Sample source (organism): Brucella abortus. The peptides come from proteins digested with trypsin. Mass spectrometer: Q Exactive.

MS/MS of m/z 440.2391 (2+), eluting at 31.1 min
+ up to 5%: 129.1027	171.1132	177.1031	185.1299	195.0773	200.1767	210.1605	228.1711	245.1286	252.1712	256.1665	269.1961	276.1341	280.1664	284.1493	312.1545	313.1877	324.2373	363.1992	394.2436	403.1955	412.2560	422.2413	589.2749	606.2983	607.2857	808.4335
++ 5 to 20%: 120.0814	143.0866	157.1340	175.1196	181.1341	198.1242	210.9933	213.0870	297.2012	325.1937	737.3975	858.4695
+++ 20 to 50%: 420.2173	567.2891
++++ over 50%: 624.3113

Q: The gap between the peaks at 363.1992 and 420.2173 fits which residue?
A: The gap amounts to 57.0181; the matching residue is glycine (G) at residue mass 57.0215.

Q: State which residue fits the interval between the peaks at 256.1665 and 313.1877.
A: gap=57.0212; residue=glycine (G); residue mass=57.0215

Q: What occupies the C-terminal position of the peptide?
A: Arginine, symbol R.

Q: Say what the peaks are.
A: [(175.1196, "y1+ +R"), (363.1992, "y3+ +ST"), (420.2173, "y4+ +G"), (567.2891, "y5+ +F"), (284.1493, "y5++"), (624.3113, "y6+ +G"), (737.3975, "y7+ +I"), (808.4335, "y8+ +A"), (256.1665, "b3+ +AAI"), (313.1877, "b4+ +G"), (403.1955, "y4-NH3+"), (606.2983, "y6-H2O+"), (607.2857, "y6-NH3+"), (228.1711, "a3+"), (157.1340, "internal AI-CO"), (171.1132, "internal IG"), (185.1299, "internal AI"), (120.0814, "F immonium")]

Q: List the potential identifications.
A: AAIGFGSTR
Confidence: 0.99